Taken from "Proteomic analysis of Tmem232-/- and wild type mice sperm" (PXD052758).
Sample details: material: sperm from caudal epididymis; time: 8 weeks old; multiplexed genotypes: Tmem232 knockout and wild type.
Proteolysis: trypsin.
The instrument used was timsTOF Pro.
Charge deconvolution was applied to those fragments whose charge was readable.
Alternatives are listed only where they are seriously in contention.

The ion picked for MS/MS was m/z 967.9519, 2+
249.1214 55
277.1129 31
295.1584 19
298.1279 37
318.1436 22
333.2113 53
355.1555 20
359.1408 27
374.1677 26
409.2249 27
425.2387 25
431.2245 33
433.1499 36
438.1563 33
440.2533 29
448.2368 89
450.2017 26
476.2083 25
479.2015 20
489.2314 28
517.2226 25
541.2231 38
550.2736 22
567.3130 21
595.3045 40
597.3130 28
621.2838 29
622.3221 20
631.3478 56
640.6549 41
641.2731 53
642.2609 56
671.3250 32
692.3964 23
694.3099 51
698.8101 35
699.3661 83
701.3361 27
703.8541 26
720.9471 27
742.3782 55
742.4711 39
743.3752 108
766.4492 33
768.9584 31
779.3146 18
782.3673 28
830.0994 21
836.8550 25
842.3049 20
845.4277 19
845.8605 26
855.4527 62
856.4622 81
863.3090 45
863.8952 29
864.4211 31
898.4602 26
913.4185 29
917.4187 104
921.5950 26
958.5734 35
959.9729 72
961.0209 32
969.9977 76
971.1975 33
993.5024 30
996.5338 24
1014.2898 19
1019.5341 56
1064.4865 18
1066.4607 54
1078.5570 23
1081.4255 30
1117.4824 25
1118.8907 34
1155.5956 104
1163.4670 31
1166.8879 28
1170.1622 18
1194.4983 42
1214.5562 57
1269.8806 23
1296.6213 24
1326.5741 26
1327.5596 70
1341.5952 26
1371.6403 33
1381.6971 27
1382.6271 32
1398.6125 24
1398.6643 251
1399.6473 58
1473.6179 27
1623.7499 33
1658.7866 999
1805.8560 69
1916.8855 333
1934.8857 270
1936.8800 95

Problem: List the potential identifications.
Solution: EFPYGGEHYIFFDSVK
Confidence: 0.99

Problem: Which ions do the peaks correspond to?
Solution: 1658.7866 -> y14; 1934.8857 -> prec; 1398.6643 -> y12; 1155.5956 -> y9; 448.2368 -> y4; 1805.8560 -> y15; 855.4527 -> y7; 742.3782 -> y6; 249.1214 -> a2; 333.2113 -> y3; 595.3045 -> y5; 671.3250 -> y11²⁺; 277.1129 -> b2; 374.1677 -> b3; 318.1436 -> internal PYG

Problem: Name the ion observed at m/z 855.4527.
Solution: You are looking at y7 at m/z 855.4527, which corresponds to the last 7 residues (IFFDSVK), charge 1+.